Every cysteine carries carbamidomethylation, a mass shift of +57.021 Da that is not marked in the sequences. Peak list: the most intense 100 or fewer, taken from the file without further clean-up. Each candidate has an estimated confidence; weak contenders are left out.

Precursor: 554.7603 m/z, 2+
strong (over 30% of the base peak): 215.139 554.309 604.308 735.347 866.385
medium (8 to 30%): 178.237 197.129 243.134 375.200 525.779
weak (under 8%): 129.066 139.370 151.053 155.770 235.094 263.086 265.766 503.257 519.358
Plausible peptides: {"EIMMTQNNK": "99%"}
PTMs: none | Elemental formula: C44H77N13O16S2 | Theoretical neutral mass: 1107.5053 Da | Precursor mass error: +0.7 ppm | Share of listed intensity explained: 65% | Backbone bonds with an ion: 5 of 8 | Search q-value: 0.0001 | Residues the ladder does not order: E1-I2, N7-K9
Assignments: 375.200 [y3], 503.257 [y4], 604.308 [y5], 735.347 [y6], 866.385 [y7], 243.134 [b2], 215.139 [a2], 235.094 [internal MM-CO], 263.086 [internal MM]

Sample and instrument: Species in the dataset: Spodoptera frugiperda and Trichoplusia ni. The sample: strain: High Five; material: cells; extract: tryptic peptides, high pH reversed-phase prefractionated; method: MaxQuant Andromeda peak list, HCD FTMS. Proteins were digested with trypsin. Multiply charged fragments may be listed at their singly charged m/z, since the data were charge-deconvoluted.